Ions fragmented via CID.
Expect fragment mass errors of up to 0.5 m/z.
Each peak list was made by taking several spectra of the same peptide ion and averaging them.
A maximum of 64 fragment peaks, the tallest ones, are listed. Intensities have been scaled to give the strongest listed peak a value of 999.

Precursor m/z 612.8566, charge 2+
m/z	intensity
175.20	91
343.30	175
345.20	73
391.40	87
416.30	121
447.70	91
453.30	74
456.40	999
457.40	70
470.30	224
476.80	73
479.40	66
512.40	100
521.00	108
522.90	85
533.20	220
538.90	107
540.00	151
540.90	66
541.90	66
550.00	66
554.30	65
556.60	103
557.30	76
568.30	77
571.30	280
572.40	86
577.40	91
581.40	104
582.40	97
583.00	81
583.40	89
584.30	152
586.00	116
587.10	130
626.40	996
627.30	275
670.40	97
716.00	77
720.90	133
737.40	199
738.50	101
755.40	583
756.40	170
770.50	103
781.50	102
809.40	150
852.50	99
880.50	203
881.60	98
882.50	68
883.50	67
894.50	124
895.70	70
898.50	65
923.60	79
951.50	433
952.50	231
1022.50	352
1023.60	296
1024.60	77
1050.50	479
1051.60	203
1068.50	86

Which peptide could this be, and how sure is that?
LAEREPIAAVR (near certain)

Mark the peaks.
  175.20 y1
  345.20 y3
  416.30 y4
  453.30 b4-NH3
  456.40 y8(2+)
  470.30 b4
  521.00 y9(2+)
  556.60 y10(2+)
  571.30 a5
  626.40 y6
  627.30 y6 M+1
  737.40 y7-H2O
  738.50 y7-H2O M+1
  755.40 y7
  756.40 y7 M+1
  809.40 b7
  852.50 a8
  880.50 b8
  881.60 b8 M+1
  894.50 y8-NH3
  923.60 a9
  951.50 b9
  952.50 b9 M+1
  1050.50 b10
  1051.60 b10 M+1

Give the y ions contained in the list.
y1, y3, y4, y6, y7, y8, y9 and y10.